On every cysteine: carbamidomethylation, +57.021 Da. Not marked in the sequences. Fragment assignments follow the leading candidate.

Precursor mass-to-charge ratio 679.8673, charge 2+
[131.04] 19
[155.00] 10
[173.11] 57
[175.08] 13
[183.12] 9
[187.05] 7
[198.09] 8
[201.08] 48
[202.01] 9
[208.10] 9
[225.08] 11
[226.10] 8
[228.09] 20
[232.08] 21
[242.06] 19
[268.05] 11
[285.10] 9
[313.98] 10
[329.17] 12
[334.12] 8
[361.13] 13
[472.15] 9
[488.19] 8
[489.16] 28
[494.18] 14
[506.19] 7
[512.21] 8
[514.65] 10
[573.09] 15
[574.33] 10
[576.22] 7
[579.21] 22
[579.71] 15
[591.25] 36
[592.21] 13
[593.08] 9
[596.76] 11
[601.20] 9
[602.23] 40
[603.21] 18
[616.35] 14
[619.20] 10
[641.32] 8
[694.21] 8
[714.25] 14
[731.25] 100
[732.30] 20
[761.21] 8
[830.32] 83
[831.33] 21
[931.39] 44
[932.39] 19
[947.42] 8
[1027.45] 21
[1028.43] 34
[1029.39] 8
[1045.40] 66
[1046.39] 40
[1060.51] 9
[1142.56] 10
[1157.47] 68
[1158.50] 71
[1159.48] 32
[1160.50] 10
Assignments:
175.08,y1 +R
232.08,y2 +G
361.13,y3 +E
489.16,y4 +Q
602.23,y5 +L
731.25,y6 +E
830.32,y7 +V
931.39,y8 +T
1045.40,y9 +N
1158.50,y10 +I
579.71,y10 2+
201.08,b2 +SL
313.98,b3 +I
472.15,y4-NH3
714.25,y6-NH3
1027.45,y9-H2O
1028.43,y9-NH3
183.12,b2-H2O
512.21,b5-NH3
173.11,a2
603.21,y5 isotope
732.30,y6 isotope
831.33,y7 isotope
932.39,y8 isotope
1029.39,y9-NH3 isotope
1046.39,y9 isotope
1159.48,y10 isotope
Leading candidate: SLINTVELQEGR
Assignment confidence: 99%
Chemical formula: C57H99N17O21
Calculated mass: 1357.7201 Da
Explained intensity: 64%
Bond coverage: 10 of 11
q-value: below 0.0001
Source protein: Ribosome maturation factor RimP (rimP, Q10XM0)
Species: Trichodesmium erythraeum

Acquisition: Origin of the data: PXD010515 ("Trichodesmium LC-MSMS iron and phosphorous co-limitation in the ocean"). The sample was taken from Trichodesmium erythraeum IMS101. Conditions of this sample: strain: IMS101. Proteins were cut into peptides with trypsin. Instrument used: Orbitrap Fusion. Fragment masses are of low resolution, good to about 0.5 m/z.